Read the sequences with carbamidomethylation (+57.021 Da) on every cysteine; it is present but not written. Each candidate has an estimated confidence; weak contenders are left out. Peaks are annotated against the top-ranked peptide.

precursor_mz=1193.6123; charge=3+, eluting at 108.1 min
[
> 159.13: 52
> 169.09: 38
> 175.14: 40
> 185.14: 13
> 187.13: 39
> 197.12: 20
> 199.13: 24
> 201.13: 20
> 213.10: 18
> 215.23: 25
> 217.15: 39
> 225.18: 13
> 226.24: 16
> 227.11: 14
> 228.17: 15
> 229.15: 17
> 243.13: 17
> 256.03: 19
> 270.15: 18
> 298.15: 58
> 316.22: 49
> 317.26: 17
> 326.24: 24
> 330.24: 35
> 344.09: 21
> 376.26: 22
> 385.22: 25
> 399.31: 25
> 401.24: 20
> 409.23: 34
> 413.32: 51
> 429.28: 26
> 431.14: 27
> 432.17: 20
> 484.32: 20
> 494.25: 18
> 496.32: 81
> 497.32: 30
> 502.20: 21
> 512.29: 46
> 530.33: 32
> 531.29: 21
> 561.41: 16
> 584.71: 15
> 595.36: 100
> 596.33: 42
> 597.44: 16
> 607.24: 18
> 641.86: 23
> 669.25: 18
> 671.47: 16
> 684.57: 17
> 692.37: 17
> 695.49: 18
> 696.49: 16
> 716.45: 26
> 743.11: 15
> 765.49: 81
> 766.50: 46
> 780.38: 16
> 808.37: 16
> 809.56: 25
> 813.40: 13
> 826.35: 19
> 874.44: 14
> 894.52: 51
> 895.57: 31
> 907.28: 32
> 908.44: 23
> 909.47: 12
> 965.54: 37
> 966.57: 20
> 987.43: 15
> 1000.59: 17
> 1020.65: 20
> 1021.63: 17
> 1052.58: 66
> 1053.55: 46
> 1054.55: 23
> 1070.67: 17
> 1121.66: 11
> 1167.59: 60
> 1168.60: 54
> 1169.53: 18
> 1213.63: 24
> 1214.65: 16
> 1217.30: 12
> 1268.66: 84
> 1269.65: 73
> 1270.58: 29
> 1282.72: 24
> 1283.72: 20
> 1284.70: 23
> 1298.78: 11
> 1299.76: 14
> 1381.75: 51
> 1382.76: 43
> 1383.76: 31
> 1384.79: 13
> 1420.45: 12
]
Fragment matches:
* 175.14 = y(1)
* 409.23 = y(3)
* 496.32 = y(4)
* 595.36 = y(5)
* 765.49 = y(7)
* 894.52 = y(8)
* 965.54 = y(9)
* 1052.58 = y(10)
* 1167.59 = y(11)
* 1268.66 = y(12)
* 1381.75 = y(13)
* 1121.66 = y(21) 2+
* 187.13 = b(2)
* 316.22 = b(3)
* 429.28 = b(4)
* 530.33 = b(5)
* 1020.65 = b(18) 2+
* 512.29 = b(5)-H2O
* 1298.78 = b(24)-H2O 2+
* 159.13 = a(2)
* 401.24 = a(4)
* 298.15 = b(3)-H2O or y(5) 2+
* 497.32 = y(4) 13C
* 596.33 = y(5) 13C
* 766.50 = y(7) 13C
* 895.57 = y(8) 13C
* 966.57 = y(9) 13C
* 1053.55 = y(10) 13C
* 1168.60 = y(11) 13C
* 1269.65 = y(12) 13C
* 1382.76 = y(13) 13C
Suggested sequence: VSELTPDTRPQLVLFDLDGTLTDSAEGIVSSFR
Certainty: 0.99
Also possible: none in contention
Calculated mass: 3577.8152 Da | Precursor mass error: -0.0 ppm | Matched intensity: 51% | Bonds covered: 17 of 32 | Source protein: Tyrosine-protein kinase PtkA (MSMEG_4308, A0R097) | Protein positions: 9-41 | Organism: Mycolicibacterium smegmatis | Measured neutral mass: 3577.815 Da | Residues whose order the peaks leave open: V1-S2, P6-L12, V13-D18, G19-T20, G27-I28, S31-F32

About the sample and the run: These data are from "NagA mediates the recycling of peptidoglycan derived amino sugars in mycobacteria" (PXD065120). Taxon: Mycolicibacterium smegmatis. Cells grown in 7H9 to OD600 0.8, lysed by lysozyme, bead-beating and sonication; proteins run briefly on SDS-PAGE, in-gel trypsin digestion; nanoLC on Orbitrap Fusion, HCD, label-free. The proteins underwent trypsin digestion. Instrument: Orbitrap Fusion. Fragments were measured at unit resolution, so match them within 0.5 m/z.